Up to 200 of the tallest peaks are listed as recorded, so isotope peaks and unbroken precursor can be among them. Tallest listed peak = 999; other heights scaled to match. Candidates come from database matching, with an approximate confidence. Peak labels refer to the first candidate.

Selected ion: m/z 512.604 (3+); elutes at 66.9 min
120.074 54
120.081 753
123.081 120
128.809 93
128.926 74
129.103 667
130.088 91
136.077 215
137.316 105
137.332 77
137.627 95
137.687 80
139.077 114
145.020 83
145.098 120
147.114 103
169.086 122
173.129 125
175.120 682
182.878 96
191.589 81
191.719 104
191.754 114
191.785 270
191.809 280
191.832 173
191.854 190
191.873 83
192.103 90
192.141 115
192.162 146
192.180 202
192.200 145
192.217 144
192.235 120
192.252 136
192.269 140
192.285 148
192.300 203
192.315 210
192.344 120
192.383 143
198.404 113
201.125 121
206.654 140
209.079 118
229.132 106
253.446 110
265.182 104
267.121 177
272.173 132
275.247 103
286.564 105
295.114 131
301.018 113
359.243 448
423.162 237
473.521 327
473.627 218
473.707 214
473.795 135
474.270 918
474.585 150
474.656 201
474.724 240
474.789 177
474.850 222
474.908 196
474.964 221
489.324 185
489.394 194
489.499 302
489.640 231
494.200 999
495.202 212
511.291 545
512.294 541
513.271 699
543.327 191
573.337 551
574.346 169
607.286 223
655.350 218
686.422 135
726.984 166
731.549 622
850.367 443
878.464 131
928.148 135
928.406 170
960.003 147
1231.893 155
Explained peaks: y1 +R 175.120 | y3 +LA 359.243 | y4 +D 474.270 | y5 +V 573.337 | y6 +L 686.422 | b3 +[Formyl]-EHQ 423.162 | b4 +A 494.200 | b5 +L 607.286 | b7 +QD 850.367 | y2-NH3 229.132 | b4 iso1 495.202 | y5 iso1 574.346
Candidate: [Formyl]-EHQALQDLVDLAR 80%

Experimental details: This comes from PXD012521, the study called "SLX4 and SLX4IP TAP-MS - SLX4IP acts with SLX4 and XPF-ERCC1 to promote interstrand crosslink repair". Organism of origin: Homo sapiens. Sample details: strain: HEK293T; material: cells; treatment: untreated; extract: tandem affinity purification (streptavidin and S-protein beads). Proteolysis: trypsin. The instrument was Q Exactive, and the fragmentation method was HCD.